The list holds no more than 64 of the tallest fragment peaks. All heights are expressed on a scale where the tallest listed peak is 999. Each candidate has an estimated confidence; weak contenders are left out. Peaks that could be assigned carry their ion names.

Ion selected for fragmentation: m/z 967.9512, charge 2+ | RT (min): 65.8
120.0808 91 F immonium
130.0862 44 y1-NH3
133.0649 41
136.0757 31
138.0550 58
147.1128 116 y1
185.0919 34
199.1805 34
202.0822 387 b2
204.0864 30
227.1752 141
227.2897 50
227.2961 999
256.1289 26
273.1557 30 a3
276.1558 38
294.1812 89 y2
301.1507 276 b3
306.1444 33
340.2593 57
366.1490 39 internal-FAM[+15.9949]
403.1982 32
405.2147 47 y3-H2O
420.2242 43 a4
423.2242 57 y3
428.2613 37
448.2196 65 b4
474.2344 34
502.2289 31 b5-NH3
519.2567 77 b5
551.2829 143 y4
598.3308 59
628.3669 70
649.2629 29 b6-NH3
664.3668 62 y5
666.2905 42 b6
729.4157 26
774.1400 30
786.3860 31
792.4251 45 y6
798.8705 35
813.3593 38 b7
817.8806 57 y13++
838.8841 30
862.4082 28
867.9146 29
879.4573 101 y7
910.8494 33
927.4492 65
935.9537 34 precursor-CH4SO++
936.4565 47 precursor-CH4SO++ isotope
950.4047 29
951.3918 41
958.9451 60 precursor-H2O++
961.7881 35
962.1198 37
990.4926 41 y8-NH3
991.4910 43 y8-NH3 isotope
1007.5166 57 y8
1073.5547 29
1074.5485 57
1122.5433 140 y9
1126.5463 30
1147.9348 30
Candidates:
#1 SNVFAM[+15.9949]FDQSQIQEFK: near certain
Modified residues: oxidation on M6
Formula: C86H127N21O28S
Calculated mass: 1933.8880 Da
Error: -0.1 ppm
Share of listed intensity explained: 49%
Bonds covered: 14 of 15
Observed mass: 1933.888 Da
Termini: one end was not made by the enzyme

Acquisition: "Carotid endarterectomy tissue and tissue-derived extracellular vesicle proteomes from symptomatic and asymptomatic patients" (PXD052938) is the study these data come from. Species sampled: Homo sapiens. Tissue was pulverised and extracted in RIPA buffer. EVs were isolated by collagenase digestion, size exclusion chromatography and density gradient ultracentrifugation. Digestion used the PreOmics iST kit (Lys-C/trypsin). Label-free LC-MS/MS was run on an Orbitrap Exploris 480. Enzymatic digestion was performed using trypsin. Which instrument and fragmentation? Orbitrap Exploris 480 and HCD.